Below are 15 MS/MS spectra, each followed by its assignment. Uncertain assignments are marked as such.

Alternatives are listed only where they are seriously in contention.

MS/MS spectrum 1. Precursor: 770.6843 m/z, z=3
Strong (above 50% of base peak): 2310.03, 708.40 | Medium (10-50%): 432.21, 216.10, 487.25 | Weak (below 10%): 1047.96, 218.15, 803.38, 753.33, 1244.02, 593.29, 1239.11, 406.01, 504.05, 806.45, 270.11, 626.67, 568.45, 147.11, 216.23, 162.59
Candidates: {"SQEEAAHTSGQPFHSTGAPGDAK": 0.60}
Assignments:
- 2310.03: p
- 216.10: b_2
- 487.25: y_5
- 218.15: y_2
- 803.38: y_9
- 270.11: PGD internal
- 147.11: y_1

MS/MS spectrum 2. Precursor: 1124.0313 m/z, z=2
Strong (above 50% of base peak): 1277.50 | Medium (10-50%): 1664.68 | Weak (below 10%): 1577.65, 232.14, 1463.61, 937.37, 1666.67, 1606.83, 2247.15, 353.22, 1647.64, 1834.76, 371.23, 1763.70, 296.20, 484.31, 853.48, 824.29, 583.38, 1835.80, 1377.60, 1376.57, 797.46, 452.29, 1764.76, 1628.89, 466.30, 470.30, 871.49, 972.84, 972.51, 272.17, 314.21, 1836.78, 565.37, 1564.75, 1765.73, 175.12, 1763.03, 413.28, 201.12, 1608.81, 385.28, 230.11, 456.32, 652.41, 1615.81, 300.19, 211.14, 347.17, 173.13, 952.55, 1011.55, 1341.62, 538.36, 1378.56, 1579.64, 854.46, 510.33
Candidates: {"LSLVAVSNSVPQDICCM(ox)AAD(-h2o)GR": 0.35}
Assignments:
- 1277.50: y_12
- 1664.68: y_16
- 1577.65: y_15
- 232.14: y_2
- 1463.61: y_14
- 937.37: y_9
- 1647.64: y_16-NH3
- 371.23: SLVA internal
- 296.20: b_3-H2O
- 484.31: b_5
- 853.48: b_9-H2O
- 824.29: y_8
- 583.38: b_6
- 1376.57: y_13
- 466.30: b_5-H2O
- 871.49: b_9
- 314.21: b_3
- 565.37: b_6-H2O
- 175.12: y_1
- 413.28: b_4
- 201.12: b_2
- 385.28: a_4
- 456.32: a_5
- 652.41: b_7-H2O
- 300.19: SLV internal
- 173.13: a_2
- 952.55: b_10-H2O
- 854.46: b_9-NH3

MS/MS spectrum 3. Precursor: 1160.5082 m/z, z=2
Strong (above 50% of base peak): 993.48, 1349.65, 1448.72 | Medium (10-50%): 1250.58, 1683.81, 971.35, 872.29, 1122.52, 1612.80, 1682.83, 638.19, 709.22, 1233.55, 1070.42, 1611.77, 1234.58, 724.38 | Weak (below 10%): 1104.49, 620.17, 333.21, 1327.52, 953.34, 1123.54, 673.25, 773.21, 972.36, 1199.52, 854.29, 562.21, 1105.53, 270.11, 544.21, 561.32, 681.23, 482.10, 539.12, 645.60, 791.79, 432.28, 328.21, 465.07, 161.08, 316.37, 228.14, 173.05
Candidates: {"DGSC(cys)GVAYVVQEPGDYEVSVK": 0.85}
Assignments:
- 993.48: y_9
- 1349.65: y_12
- 1448.72: y_13
- 1250.58: y_11
- 971.35: b_9
- 872.29: b_8
- 1122.52: y_10
- 1682.83: y_15
- 638.19: b_6
- 709.22: b_7
- 1233.55: y_11-NH3
- 1070.42: b_10
- 1611.77: y_14
- 724.38: y_6
- 1104.49: y_10-H2O
- 620.17: b_6-H2O
- 333.21: y_3
- 1327.52: b_12
- 953.34: b_9-H2O
- 562.21: PGDYE internal
- 270.11: PGD internal
- 561.32: y_5
- 681.23: a_7
- 482.10: b_4
- 539.12: b_5
- 432.28: y_4
- 173.05: b_2

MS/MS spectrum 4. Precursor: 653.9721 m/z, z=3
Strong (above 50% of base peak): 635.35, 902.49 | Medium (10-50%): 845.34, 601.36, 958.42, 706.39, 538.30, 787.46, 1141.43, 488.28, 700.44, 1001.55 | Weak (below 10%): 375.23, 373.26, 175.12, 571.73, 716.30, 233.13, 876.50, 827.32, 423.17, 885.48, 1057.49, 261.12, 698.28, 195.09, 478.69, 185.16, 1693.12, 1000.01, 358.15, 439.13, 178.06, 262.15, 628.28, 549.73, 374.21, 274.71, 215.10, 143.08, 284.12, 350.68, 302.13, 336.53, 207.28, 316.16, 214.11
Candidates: {"AALELFEQEGLAPYLSR and an iron(III) ion in place of three protons (+52.911 Da), position not fixed by the fragments": 0.90}
Assignments:
- 635.35: y_5
- 706.39: y_6
- 538.30: y_4
- 1141.43: b_10
- 375.23: y_3
- 175.12: y_1
- 876.50: y_8
- 827.32: b_7
- 262.15: y_2
- 374.21: PYL internal
- 143.08: b_2

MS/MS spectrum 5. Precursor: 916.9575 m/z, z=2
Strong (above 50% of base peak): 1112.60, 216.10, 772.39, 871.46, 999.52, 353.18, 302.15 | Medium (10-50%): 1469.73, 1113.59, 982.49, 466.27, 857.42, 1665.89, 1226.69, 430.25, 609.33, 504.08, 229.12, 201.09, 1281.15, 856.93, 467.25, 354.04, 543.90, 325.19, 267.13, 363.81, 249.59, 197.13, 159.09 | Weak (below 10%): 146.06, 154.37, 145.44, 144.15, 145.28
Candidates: {"TNFDELLQVYYDAIK with an M+1 precursor": 0.99}
Assignments:
- 1112.60: y_9
- 216.10: b_2
- 772.39: y_6
- 871.46: y_7
- 999.52: y_8
- 1469.73: y_12
- 982.49: y_8-NH3
- 857.42: y_14-NH3^2
- 609.33: y_5
- 856.93: y_14-H2O^2

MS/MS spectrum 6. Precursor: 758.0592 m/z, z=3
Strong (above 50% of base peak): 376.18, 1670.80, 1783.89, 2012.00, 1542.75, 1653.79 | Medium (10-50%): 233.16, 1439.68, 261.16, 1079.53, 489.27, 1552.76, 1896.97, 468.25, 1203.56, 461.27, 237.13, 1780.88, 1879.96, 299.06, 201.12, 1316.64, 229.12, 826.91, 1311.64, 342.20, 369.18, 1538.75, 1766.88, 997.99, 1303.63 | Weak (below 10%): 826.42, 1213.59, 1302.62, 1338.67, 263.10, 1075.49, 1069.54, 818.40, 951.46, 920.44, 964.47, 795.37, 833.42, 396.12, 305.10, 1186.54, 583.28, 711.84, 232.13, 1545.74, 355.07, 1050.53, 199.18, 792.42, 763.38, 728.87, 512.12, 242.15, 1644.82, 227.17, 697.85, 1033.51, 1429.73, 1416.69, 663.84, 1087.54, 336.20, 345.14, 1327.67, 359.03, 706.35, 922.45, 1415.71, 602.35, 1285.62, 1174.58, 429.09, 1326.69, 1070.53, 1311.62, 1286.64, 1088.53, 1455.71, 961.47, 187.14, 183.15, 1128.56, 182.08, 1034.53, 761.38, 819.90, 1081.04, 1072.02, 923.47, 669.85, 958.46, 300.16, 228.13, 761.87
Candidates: {"LFDLIQSELYVRPDDVHVN": 0.99}
Assignments:
- 376.18: b_3
- 1670.80: y_14
- 1783.89: y_15
- 2012.00: y_17
- 1542.75: y_13
- 1653.79: y_14-NH3
- 233.16: a_2
- 261.16: b_2
- 489.27: b_4
- 1896.97: y_16
- 468.25: y_4
- 461.27: a_4
- 237.13: VH internal
- 1879.96: y_16-NH3
- 201.12: DL-CO internal
- 229.12: DL internal
- 826.91: y_14-H2O^2
- 342.20: DLI internal
- 369.18: y_3
- 1766.88: y_15-NH3
- 997.99: y_17-NH3^2
- 1213.59: y_10
- 263.10: FD internal
- 951.46: y_8
- 795.37: y_7
- 583.28: y_5
- 232.13: y_2
- 1050.53: y_9
- 199.18: LI-CO internal
- 242.15: IQ internal
- 227.17: LI internal
- 1033.51: y_9-NH3
- 663.84: y_11^2
- 345.14: QSE internal
- 602.35: b_5
- 1455.71: y_12

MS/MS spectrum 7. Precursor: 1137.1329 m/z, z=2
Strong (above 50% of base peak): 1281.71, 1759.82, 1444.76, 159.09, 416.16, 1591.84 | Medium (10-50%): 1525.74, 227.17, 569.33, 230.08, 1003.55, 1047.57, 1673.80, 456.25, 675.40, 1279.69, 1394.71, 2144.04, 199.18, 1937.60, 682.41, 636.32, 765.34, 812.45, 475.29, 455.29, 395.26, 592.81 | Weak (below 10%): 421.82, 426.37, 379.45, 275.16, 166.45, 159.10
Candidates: {"IIVENLFYPVTLDVLHQIF": 0.90}
Assignments:
- 1281.71: y_11
- 1444.76: y_12
- 1591.84: y_13
- 227.17: b_2
- 569.33: b_5
- 456.25: IVEN internal
- 199.18: a_2
- 682.41: b_6
- 812.45: b_7-NH3
- 455.29: b_4

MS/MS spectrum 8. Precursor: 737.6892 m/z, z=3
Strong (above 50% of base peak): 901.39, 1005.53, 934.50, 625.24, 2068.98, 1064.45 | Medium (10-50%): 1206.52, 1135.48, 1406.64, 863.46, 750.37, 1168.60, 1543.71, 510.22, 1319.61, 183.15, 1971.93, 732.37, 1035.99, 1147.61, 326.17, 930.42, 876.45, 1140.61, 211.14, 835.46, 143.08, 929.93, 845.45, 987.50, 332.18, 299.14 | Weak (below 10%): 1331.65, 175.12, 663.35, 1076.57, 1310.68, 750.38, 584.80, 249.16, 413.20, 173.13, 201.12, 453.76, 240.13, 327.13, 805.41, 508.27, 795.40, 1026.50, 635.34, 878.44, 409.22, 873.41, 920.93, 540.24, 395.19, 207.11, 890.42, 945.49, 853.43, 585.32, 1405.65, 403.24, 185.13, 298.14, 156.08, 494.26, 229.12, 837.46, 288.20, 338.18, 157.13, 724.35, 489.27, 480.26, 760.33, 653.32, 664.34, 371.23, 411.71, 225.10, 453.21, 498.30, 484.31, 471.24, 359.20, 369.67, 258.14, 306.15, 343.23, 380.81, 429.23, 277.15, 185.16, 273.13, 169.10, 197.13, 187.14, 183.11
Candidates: {"AAPLDSIHSLAAYYIDC(cys)IR": 0.90}
Assignments:
- 901.39: y_6
- 1005.53: b_10
- 625.24: y_4
- 2068.98: y_17
- 1064.45: y_7
- 1206.52: y_9
- 1135.48: y_8
- 1406.64: y_11
- 1543.71: y_12
- 510.22: y_3
- 1319.61: y_10
- 183.15: PL-CO internal
- 1971.93: y_16
- 1147.61: b_12
- 326.17: PLD internal
- 211.14: PL internal
- 143.08: b_2
- 929.93: y_15^2
- 299.14: YY-CO internal
- 175.12: y_1
- 1076.57: b_11
- 1310.68: b_13
- 249.16: YI-CO internal
- 413.20: PLDS internal
- 173.13: SI-CO internal
- 201.12: SI internal
- 240.13: b_3
- 327.13: YY internal
- 805.41: b_8
- 409.22: HSLA internal
- 920.93: y_15-H2O^2
- 185.13: LA internal
- 494.26: b_10-H2O^2
- 229.12: LD internal
- 288.20: y_2
- 338.18: SIH internal
- 157.13: LA-CO internal
- 225.10: HS internal
- 453.21: DSIH internal
- 369.67: y_5^2
- 429.23: LDSI internal
- 277.15: YI internal
- 169.10: AP internal
- 183.11: SI-H2O internal

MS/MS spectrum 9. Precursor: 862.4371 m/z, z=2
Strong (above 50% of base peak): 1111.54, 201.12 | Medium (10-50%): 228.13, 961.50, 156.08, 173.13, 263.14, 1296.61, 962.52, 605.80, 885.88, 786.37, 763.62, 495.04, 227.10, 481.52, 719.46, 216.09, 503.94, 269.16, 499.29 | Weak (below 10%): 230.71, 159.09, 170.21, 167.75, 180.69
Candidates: {"SLVQANPEVAMDSIIH": 0.90}
Assignments:
- 1111.54: y_10
- 201.12: b_2
- 228.13: VQ internal
- 156.08: y_1
- 173.13: a_2
- 1296.61: y_12
- 786.37: y_7
- 227.10: PE internal
- 269.16: y_2
- 499.29: b_5

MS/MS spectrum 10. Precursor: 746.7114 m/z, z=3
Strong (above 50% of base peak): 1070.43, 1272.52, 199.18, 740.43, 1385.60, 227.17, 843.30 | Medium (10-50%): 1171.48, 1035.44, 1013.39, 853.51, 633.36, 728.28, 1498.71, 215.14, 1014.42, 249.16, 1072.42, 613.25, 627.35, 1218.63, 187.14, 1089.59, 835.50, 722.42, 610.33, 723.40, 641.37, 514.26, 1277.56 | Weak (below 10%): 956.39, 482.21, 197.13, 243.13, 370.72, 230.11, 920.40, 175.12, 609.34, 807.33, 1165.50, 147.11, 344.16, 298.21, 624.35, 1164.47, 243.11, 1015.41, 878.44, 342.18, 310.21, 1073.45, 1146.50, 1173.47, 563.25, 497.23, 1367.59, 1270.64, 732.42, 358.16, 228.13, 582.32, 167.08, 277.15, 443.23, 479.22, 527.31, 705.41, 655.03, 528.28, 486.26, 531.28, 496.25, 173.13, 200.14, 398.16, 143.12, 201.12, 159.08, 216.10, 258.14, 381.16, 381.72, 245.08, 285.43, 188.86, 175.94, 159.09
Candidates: {"ILATGANVILTTGGIDDMC(cys)LK": 0.90}
Assignments:
- 1070.43: y_9
- 1272.52: y_11
- 199.18: a_2
- 740.43: b_8
- 1385.60: y_12
- 227.17: b_2
- 843.30: y_6
- 1171.48: y_10
- 1013.39: y_8
- 853.51: b_9
- 728.28: y_5
- 1498.71: y_13
- 215.14: LT internal
- 613.25: y_4
- 187.14: LT-CO internal
- 835.50: b_9-H2O
- 722.42: b_8-H2O
- 723.40: b_8-NH3
- 641.37: b_7
- 956.39: y_7
- 482.21: y_3
- 197.13: LT-H2O internal
- 230.11: ATG internal
- 147.11: y_1
- 344.16: TGAN internal
- 298.21: b_3
- 624.35: b_7-NH3
- 243.11: GAN internal
- 342.18: GANV internal
- 1367.59: y_12-H2O
- 228.13: GGI internal
- 527.31: b_6
- 159.08: TG internal
- 216.10: TGG internal

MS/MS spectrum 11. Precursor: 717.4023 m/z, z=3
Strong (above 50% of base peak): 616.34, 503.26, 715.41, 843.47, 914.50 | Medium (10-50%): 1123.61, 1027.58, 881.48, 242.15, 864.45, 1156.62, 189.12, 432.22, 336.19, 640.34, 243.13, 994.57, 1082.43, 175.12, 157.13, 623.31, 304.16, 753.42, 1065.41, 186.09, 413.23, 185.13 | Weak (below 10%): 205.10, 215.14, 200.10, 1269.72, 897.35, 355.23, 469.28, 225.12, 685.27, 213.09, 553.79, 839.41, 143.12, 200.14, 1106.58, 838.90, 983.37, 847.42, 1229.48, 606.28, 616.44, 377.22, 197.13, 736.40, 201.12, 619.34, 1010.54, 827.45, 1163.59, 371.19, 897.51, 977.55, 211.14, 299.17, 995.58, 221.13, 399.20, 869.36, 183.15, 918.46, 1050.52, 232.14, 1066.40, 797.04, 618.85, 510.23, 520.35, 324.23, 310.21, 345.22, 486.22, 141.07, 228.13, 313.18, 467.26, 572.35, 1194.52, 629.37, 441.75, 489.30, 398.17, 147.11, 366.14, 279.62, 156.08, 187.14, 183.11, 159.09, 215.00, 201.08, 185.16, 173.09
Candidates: {"LQLNGNLQLELAQVLAQER": 0.99}
Assignments:
- 616.34: y_5
- 503.26: y_4
- 715.41: y_6
- 843.47: y_7
- 914.50: y_8
- 1123.61: b_10
- 1027.58: y_9
- 881.48: b_8
- 242.15: b_2
- 864.45: b_8-NH3
- 1156.62: y_10
- 432.22: y_3
- 640.34: b_6
- 243.13: LE internal
- 994.57: b_9
- 175.12: y_1
- 157.13: LA-CO internal
- 623.31: b_6-NH3
- 304.16: y_2
- 753.42: b_7
- 413.23: y_7-H2O^2
- 185.13: LA internal
- 215.14: LE-CO internal
- 200.10: AQ internal
- 1269.72: y_11
- 355.23: b_3
- 469.28: b_4
- 225.12: b_2-NH3
- 200.14: LN-CO internal
- 1106.58: b_10-NH3
- 736.40: b_7-NH3
- 1010.54: y_18-NH3^2
- 371.19: QLE internal
- 977.55: b_9-NH3
- 299.17: AQV internal
- 399.20: LNGN internal
- 228.13: LN internal
- 313.18: LAQ internal

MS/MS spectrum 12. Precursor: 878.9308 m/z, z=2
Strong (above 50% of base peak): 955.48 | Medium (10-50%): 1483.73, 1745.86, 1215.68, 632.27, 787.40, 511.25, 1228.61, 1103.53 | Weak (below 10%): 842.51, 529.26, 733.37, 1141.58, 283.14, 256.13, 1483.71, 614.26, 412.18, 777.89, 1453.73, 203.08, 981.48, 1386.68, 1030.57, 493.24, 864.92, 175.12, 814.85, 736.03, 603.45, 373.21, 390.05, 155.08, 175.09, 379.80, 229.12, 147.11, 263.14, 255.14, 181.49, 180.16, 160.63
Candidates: {"MAAPGTSSVPAPTAGNAEK": 0.90}
Assignments:
- 955.48: y_10
- 1483.73: y_16
- 787.40: y_8
- 1228.61: y_13
- 529.26: PGTSSV internal
- 733.37: y_16-H2O^2
- 1141.58: y_12
- 256.13: PGT internal
- 777.89: y_17^2
- 203.08: b_2
- 1386.68: y_15
- 155.08: PG internal
- 175.09: a_2
- 147.11: y_1

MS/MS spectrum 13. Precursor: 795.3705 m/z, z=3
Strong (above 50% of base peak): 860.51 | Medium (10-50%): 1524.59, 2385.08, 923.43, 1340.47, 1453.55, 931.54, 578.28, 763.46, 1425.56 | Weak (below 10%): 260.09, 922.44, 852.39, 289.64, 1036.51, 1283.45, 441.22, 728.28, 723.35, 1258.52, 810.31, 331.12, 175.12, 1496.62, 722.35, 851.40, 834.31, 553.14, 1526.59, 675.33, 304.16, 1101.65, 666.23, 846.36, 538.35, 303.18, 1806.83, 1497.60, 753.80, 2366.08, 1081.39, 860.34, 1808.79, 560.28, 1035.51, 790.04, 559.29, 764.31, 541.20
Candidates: {"CPH(ox)HERCSDSDGLAPPQHLIR": 0.15, "CPHH(ox)ERCSDSDGLAPPQHLIR": 0.15, "CP(ox)HHERCSDSDGLAPPQHLIR": 0.10}
Assignments (best match):
- 860.51: y_7
- 1524.59: b_14
- 1340.47: b_12
- 1453.55: b_13
- 931.54: y_8
- 763.46: y_6
- 1425.56: a_13
- 260.09: SDG internal
- 1283.45: b_11
- 175.12: y_1
- 1101.65: y_10
- 538.35: y_4
- 753.80: b_14-H2O^2
- 1081.39: b_9
- 541.20: b_9^2

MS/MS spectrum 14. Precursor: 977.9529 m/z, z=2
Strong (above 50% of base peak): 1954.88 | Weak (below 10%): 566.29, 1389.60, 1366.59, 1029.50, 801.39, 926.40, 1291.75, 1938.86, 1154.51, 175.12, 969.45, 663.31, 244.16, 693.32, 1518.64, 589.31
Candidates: {"ISTMRPDIDNMDEYVR": 0.90}
Assignments:
- 1954.88: p
- 566.29: y_4
- 1389.60: b_12
- 1366.59: y_11
- 1029.50: b_9
- 801.39: b_7
- 926.40: y_7
- 1154.51: y_9
- 175.12: y_1
- 663.31: y_5-H2O
- 1518.64: b_13
- 589.31: b_5

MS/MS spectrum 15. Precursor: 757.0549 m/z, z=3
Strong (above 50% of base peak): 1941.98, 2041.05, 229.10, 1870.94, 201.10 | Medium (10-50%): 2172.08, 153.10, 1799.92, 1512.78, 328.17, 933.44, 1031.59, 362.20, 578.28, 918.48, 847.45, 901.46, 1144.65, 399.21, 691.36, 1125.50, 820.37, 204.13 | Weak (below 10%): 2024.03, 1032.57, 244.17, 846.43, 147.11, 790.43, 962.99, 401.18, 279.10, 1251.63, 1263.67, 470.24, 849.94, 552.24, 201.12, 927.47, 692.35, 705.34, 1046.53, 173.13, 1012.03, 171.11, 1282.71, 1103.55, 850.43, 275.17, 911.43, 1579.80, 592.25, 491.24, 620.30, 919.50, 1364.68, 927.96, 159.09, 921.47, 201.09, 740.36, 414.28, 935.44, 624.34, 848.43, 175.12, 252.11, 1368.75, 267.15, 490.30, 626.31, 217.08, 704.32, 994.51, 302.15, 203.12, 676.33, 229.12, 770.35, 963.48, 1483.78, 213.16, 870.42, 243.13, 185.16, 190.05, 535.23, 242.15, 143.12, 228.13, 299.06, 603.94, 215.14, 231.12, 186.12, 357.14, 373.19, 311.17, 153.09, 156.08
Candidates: {"PMVAATSENSHLLQVLSESAGK": 0.99}
Assignments:
- 1941.98: y_19
- 2041.05: y_20
- 229.10: b_2
- 1870.94: y_18
- 201.10: a_2
- 2172.08: y_21
- 1799.92: y_17
- 328.17: b_3
- 362.20: y_4
- 578.28: y_6
- 918.48: y_9
- 901.46: y_9-NH3
- 1144.65: y_11
- 399.21: b_4
- 691.36: y_7
- 1125.50: b_11
- 204.13: y_2
- 2024.03: y_20-NH3
- 846.43: b_16^2
- 147.11: y_1
- 790.43: y_8
- 962.99: y_19-NH3^2
- 470.24: b_5
- 849.94: y_16^2
- 201.12: LS internal
- 927.47: y_18-NH3^2
- 173.13: LS-CO internal
- 1012.03: y_20-H2O^2
- 171.11: VA internal
- 275.17: y_3
- 491.24: y_5
- 740.36: b_14^2
- 1368.75: y_13
- 217.08: SE internal
- 302.15: MVA internal
- 203.12: MV-CO internal
- 676.33: b_13^2
- 213.16: VL internal
- 185.16: VL-CO internal
- 242.15: LQ internal
- 143.12: VA-CO internal
- 228.13: QV internal
- 231.12: MV internal
- 186.12: y_2-H2O
- 373.19: MVAA internal

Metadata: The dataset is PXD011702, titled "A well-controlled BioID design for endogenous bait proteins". Taxonomy: Homo sapiens. The digest was prepared with trypsin. Instrument = Q Exactive. Charge deconvolution was applied to those fragments whose charge was readable.